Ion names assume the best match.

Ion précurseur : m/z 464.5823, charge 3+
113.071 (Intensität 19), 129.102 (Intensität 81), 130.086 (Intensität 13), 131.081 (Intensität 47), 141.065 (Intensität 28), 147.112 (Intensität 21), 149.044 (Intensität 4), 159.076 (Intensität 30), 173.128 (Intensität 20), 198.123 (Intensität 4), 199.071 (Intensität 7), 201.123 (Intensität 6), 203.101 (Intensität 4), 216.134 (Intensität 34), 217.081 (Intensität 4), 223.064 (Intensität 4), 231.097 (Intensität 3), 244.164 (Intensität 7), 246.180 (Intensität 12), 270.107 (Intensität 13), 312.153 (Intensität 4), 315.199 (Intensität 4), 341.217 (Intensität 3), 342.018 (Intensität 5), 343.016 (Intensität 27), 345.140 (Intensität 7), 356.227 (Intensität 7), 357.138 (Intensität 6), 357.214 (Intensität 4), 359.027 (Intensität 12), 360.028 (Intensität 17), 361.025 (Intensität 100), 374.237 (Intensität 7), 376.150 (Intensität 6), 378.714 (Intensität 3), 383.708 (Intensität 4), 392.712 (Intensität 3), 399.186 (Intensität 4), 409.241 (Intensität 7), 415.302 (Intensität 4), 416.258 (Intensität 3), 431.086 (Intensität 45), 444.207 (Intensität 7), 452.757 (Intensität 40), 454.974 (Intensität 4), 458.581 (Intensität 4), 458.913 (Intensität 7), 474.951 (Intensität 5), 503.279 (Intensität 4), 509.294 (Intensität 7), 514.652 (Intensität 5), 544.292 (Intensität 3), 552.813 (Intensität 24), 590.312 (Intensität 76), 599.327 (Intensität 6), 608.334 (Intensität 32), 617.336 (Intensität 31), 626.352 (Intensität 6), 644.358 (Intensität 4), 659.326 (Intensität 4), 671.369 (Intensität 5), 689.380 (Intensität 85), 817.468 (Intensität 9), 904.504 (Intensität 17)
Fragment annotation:
y1 +K: 147.112
y2 +V: 246.180
y3 +Q: 374.237
y4 +E: 503.279
y5 +S: 590.312
y6 +V: 689.380
y7 +K: 817.468
y7++: 409.241
y8 +S: 904.504
y8++: 452.757
y9++ +I: 509.294
y10++ +S: 552.813
y11++ +E: 617.336
b2 +GT: 159.076
y1-H2O: 129.102
y1-NH3: 130.086
y3-H2O: 356.227
y3-NH3: 357.214
y6-H2O: 671.369
y11-H2O++: 608.334
b2-H2O: 141.065
b3-H2O: 270.107
b4-H2O: 357.138
b8-H2O++: 392.712
a2: 131.081
parent-H2O+++: 458.581
int SI-CO: 173.128
int SK-H2O: 198.123
int ES-H2O: 199.071
int SI: 201.123
int TE-CO: 203.101
int SK: 216.134
int ES: 217.081
int TE: 231.097
int SKV: 315.199
int SEQ: 345.140
int VSEQ: 444.207
parent-H2O+++ isotope: 458.913
Best match: GTESISKVSEQVK (prob. 99%)
Chemical formula: C58H102N16O23 | Theoretical neutral mass: 1390.7304 Da | Precursor error: -3.8 ppm | Matched intensity: 70% | Precursor neutral mass: 1390.725 Da

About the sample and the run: The sample analysed here came from Homo sapiens. Protein digestion was performed with trypsin. Fragmentation was carried out by HCD.